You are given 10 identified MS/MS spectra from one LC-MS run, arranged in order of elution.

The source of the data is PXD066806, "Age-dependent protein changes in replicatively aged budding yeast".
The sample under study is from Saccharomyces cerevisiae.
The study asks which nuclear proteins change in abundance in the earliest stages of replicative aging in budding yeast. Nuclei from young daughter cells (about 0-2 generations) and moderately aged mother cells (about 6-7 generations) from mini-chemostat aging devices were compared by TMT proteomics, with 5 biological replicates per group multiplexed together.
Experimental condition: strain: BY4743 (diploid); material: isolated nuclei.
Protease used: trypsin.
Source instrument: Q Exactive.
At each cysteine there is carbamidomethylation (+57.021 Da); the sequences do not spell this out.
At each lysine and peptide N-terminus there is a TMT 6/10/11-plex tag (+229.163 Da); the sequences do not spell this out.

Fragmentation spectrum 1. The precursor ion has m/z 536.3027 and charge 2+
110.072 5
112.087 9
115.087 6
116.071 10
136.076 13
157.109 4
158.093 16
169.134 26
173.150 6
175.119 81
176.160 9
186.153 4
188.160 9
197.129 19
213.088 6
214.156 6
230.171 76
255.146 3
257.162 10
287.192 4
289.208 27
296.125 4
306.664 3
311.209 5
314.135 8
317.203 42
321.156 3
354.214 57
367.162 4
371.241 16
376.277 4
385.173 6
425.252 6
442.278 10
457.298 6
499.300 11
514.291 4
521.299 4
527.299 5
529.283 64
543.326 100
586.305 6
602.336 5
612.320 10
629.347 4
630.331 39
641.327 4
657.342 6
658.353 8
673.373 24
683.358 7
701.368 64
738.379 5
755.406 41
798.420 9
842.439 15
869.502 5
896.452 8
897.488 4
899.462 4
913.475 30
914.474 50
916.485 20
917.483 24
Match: SPDTAPVR [high, 99%]
PTMs: only the fixed ones | Monoisotopic mass: 1070.5923 Da | Measured neutral mass: 1070.591 Da
Annotated peaks: 543.326 (y5), 175.119 (y1), 230.171 (cleaved tag), 529.283 (b3), 701.368 (b5), 354.214 (y3-NH3), 317.203 (b1), 755.406 (y7), 630.331 (b4), 289.208 (a1), 169.134 (internal-PV-CO), 673.373 (a5), 197.129 (internal-PV), 371.241 (y3), 158.093 (y1-NH3), 612.320 (b4-H2O), 257.162 (y2-NH3), 442.278 (y4), 798.420 (b6), 112.087 (immonium R-NH3), 658.353 (y6), 314.135 (internal-PDT), 683.358 (b5-H2O), 213.088 (internal-PD), 425.252 (y4-NH3), 385.173 (internal-PDTA), 527.299 (parent-H2O++), 602.336 (a4), 738.379 (y7-NH3), 296.125 (internal-PDT-H2O), 897.488 (b7), 157.109 (y1-H2O), 641.327 (y6-NH3)

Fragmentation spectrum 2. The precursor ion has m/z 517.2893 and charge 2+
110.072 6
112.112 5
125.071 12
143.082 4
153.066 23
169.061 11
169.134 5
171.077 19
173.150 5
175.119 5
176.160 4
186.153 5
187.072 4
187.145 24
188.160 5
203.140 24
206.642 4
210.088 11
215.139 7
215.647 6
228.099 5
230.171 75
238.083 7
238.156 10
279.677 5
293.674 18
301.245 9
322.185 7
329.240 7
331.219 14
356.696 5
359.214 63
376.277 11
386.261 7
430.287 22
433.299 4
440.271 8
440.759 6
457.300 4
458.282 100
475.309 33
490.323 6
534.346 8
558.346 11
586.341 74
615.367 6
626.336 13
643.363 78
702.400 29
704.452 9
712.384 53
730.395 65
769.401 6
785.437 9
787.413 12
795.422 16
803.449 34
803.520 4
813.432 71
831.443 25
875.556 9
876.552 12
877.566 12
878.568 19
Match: EVQGSTLA [high, 99%]
PTMs: only the fixed ones | Monoisotopic mass: 1032.5654 Da | Measured neutral mass: 1032.564 Da
Annotated peaks: 458.282 (b2), 643.363 (b4), 230.171 (cleaved tag), 586.341 (b3), 813.432 (b6-H2O), 730.395 (b5), 359.214 (b1), 712.384 (b5-H2O), 803.449 (a6), 702.400 (a5), 831.443 (b6), 203.140 (y2), 187.145 (internal-TL-CO), 430.287 (a2), 331.219 (a1), 626.336 (b4-NH3), 558.346 (a3), 440.271 (b2-H2O), 215.139 (internal-TL), 615.367 (a4)

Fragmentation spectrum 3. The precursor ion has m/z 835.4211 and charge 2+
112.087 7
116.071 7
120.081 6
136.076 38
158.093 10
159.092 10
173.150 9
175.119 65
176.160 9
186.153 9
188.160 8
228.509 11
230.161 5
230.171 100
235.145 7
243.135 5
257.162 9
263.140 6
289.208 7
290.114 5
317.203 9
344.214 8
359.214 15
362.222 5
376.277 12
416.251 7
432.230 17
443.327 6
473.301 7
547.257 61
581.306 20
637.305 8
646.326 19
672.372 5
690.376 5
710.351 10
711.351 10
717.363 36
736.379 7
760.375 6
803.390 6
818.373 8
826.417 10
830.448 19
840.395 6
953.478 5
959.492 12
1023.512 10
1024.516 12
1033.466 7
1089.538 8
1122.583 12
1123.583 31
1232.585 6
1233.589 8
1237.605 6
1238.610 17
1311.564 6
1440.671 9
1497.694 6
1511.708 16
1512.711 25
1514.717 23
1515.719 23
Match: SDDVALEEGSYVR picked at isotope +1 [high, 99%]
PTMs: only the fixed ones | Monoisotopic mass: 1667.8205 Da | Measured neutral mass: 1668.828 Da (M+1 peak)
Annotated peaks: 230.171 (cleaved tag), 175.119 (y1), 547.257 (b3), 136.076 (immonium Y), 717.363 (b5), 1123.583 (y10 isotope), 581.306 (y5), 646.326 (b4), 830.448 (b6), 1238.610 (y11 isotope), 432.230 (b2), 1122.583 (y10), 959.492 (b7), 1024.516 (y9 isotope), 711.351 (y6 isotope), 710.351 (y6), 1023.512 (y9), 158.093 (y1-NH3), 257.162 (y2-NH3), 317.203 (b1), 1233.589 (b10 isotope), 235.145 (internal-YV-CO), 289.208 (a1), 112.087 (immonium R-NH3), 263.140 (internal-YV), 1232.585 (b10), 1237.605 (y11), 243.135 (internal-LE)

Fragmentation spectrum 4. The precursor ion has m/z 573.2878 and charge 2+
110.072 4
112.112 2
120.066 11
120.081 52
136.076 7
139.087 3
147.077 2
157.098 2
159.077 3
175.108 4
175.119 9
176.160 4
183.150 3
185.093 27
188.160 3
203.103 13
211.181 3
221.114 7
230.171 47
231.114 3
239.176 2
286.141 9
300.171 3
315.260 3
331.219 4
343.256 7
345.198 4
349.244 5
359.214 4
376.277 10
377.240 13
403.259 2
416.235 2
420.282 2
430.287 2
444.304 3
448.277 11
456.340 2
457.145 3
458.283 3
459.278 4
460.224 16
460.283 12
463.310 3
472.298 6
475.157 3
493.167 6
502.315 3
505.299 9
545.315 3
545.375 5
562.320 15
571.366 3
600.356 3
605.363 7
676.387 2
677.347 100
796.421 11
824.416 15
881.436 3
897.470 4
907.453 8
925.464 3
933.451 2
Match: FAGGDFTTT [high, 99%]
PTMs: only the fixed ones | Monoisotopic mass: 1144.5603 Da | Measured neutral mass: 1144.561 Da
Annotated peaks: 677.347 (b5), 120.081 (immonium F), 230.171 (cleaved tag), 562.320 (b4), 824.416 (b6), 377.240 (b1), 203.103 (y2-H2O), 796.421 (a6), 120.066 (y1), 448.277 (b2), 505.299 (b3), 907.453 (b7-H2O), 221.114 (y2), 349.244 (a1), 897.470 (a7), 925.464 (b7), 420.282 (a2)

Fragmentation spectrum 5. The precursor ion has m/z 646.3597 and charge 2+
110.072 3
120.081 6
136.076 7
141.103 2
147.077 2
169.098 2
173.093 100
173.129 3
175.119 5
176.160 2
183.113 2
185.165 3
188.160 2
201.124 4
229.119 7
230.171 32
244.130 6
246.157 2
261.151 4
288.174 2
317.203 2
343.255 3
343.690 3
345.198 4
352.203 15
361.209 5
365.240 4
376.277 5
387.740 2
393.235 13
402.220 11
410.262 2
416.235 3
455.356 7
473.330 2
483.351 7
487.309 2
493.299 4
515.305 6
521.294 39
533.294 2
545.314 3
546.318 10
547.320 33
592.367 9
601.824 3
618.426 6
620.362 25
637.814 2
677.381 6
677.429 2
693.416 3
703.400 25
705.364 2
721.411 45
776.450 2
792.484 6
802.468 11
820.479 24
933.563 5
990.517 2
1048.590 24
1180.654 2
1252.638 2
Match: YQVTVIDAPG [high, 99%]
PTMs: only the fixed ones | Monoisotopic mass: 1290.7023 Da | Measured neutral mass: 1290.705 Da
Annotated peaks: 173.093 (y2), 721.411 (b4), 521.294 (b2), 230.171 (cleaved tag), 703.400 (b4-H2O), 620.362 (b3), 820.479 (b5), 1048.590 (b7), 393.235 (b1), 802.468 (b5-H2O), 592.367 (a3), 229.119 (internal-ID), 136.076 (immonium Y), 792.484 (a5), 244.130 (y3), 933.563 (b6), 201.124 (internal-VT), 365.240 (a1), 493.299 (a2), 693.416 (a4), 173.129 (internal-VT-CO), 169.098 (internal-AP), 183.113 (internal-VT-H2O), 141.103 (internal-AP-CO)

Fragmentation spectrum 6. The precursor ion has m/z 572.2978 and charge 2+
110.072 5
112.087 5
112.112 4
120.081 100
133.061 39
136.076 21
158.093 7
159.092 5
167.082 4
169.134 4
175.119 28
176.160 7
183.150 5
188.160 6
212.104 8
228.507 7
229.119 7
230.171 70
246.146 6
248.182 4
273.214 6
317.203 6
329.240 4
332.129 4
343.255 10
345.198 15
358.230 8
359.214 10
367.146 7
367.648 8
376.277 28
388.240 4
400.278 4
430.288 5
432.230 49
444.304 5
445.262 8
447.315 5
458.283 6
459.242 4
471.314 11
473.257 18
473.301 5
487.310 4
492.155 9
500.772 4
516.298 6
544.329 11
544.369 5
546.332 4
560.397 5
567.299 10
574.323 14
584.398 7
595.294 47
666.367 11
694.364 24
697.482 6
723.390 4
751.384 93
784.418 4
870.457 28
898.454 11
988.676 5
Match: SDYVGFIN [high, 99%]
PTMs: only the fixed ones | Monoisotopic mass: 1142.5811 Da | Measured neutral mass: 1142.581 Da
Annotated peaks: 120.081 (immonium F), 751.384 (b5), 230.171 (cleaved tag), 432.230 (b2), 595.294 (b3), 133.061 (y1), 870.457 (a6), 694.364 (b4), 136.076 (immonium Y), 666.367 (a4), 898.454 (b6), 567.299 (a3), 229.119 (y2-NH3), 246.146 (y2), 317.203 (b1), 723.390 (a5)

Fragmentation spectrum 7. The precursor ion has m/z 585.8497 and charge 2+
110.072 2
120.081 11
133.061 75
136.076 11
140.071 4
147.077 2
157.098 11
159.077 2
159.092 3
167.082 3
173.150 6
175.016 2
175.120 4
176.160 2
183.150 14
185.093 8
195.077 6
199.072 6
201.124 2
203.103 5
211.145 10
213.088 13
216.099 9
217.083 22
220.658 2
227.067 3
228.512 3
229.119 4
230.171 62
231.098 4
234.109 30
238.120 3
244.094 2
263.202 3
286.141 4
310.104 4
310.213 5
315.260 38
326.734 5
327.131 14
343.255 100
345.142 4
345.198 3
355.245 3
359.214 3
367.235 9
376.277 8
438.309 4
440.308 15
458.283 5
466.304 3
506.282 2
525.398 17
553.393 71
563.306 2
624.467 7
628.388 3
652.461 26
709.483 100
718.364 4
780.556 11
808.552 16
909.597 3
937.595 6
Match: IPIVGVETN [high, 99%]
PTMs: only the fixed ones | Monoisotopic mass: 1169.6859 Da | Measured neutral mass: 1169.685 Da
Annotated peaks: 343.255 (b1), 709.483 (b5), 133.061 (y1), 553.393 (b3), 230.171 (cleaved tag), 315.260 (a1), 234.109 (y2), 652.461 (b4), 217.083 (y2-NH3), 525.398 (a3), 808.552 (b6), 440.308 (b2), 183.150 (internal-PI-CO), 213.088 (internal-ET-H2O), 157.098 (internal-VG), 780.556 (a6), 211.145 (internal-PI), 367.235 (internal-PIVG), 216.099 (y2-H2O), 624.467 (a4), 937.595 (b7), 310.213 (internal-PIV), 203.103 (internal-ET-CO), 231.098 (internal-ET), 229.119 (internal-VE), 286.141 (internal-GVE), 345.142 (y3-H2O), 909.597 (a7), 466.304 (internal-PIVGV), 201.124 (internal-VE-CO)

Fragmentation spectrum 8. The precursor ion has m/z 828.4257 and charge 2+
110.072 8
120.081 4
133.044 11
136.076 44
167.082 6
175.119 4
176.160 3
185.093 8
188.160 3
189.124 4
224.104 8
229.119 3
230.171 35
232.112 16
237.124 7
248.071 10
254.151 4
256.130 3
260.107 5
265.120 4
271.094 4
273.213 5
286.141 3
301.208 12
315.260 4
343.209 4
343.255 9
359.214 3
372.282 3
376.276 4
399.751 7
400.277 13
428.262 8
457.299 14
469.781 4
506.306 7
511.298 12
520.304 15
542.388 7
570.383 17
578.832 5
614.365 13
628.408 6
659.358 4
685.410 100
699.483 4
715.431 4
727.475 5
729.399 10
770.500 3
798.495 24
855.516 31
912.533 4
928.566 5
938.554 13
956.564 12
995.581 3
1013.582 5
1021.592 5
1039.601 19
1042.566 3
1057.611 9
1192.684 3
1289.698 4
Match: AVGIDLGTTYSCVA [high, 99%]
PTMs: only the fixed ones | Monoisotopic mass: 1654.8439 Da | Measured neutral mass: 1654.837 Da
Annotated peaks: 685.410 (b5), 136.076 (immonium Y), 230.171 (cleaved tag), 855.516 (b7), 798.495 (b6), 1039.601 (b9-H2O), 570.383 (b4), 232.112 (internal-CV-CO), 457.299 (b3), 938.554 (b8-H2O), 400.277 (b2), 301.208 (b1), 956.564 (b8), 133.044 (immonium C(cam)), 248.071 (internal-SC), 1057.611 (b9), 237.124 (internal-TY-CO), 542.388 (a4), 928.566 (a8), 260.107 (internal-CV), 273.213 (a1), 265.120 (internal-TY), 189.124 (y2), 1289.698 (b11-H2O), 229.119 (internal-ID), 770.500 (a6), 286.141 (internal-GID), 372.282 (a2)

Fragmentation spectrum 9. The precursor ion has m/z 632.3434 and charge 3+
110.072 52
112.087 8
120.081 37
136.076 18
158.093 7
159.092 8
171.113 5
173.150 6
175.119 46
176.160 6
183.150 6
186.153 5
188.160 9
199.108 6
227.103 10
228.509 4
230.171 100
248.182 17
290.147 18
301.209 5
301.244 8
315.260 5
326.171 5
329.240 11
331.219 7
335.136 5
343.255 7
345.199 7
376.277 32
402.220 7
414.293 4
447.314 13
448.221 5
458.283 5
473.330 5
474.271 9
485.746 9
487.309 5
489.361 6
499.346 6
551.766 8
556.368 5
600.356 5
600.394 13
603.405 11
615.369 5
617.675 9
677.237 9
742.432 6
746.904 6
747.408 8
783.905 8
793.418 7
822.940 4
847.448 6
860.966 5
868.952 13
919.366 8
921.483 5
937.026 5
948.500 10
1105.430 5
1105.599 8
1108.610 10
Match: VLGTPIDTIITTEDR, carrying a sodium ion in place of a proton (+21.982 Da) at an undetermined site [fairly high, 90%]
Measured neutral mass: 1894.008 Da
Annotated peaks: 230.171 (cleaved tag), 175.119 (y1), 290.147 (y2), 600.394 (b4), 329.240 (b1), 948.500 (y8), 301.244 (a1), 783.905 (y14++), 112.087 (immonium R-NH3), 158.093 (y1-NH3), 847.448 (y7), 499.346 (b3)

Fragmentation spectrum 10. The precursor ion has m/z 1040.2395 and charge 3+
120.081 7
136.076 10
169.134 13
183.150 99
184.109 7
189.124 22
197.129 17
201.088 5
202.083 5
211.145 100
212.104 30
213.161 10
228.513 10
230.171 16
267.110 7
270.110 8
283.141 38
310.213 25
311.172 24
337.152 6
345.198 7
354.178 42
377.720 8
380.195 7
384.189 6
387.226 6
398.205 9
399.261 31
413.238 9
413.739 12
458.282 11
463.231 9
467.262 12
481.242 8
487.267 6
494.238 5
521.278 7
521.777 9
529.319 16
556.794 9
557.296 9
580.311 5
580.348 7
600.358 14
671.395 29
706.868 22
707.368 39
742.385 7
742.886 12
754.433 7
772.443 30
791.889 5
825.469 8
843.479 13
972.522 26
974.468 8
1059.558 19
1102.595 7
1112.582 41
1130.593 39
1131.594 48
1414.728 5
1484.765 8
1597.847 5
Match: DLAAATAESAPNAAILVISNPVNSTVPIVA [fairly high, 90%]
PTMs: only the fixed ones | Monoisotopic mass: 3117.7124 Da | Measured neutral mass: 3117.697 Da
Annotated peaks: 1131.594 (b10 isotope), 354.178 (internal-APNA), 1112.582 (b10-H2O), 1130.593 (b10), 283.141 (internal-APN), 399.261 (y4), 772.443 (b6), 671.395 (b5), 972.522 (b8), 310.213 (internal-VPI), 311.172 (internal-NPV), 189.124 (y2), 1059.558 (b9), 230.171 (cleaved tag), 529.319 (b3), 600.358 (b4), 843.479 (b7), 467.262 (internal-PNAAI), 458.282 (b2), 398.205 (internal-SNPV), 825.469 (b7-H2O), 754.433 (b6-H2O), 345.198 (b1), 580.348 (internal-PNAAIL), 1102.595 (a10)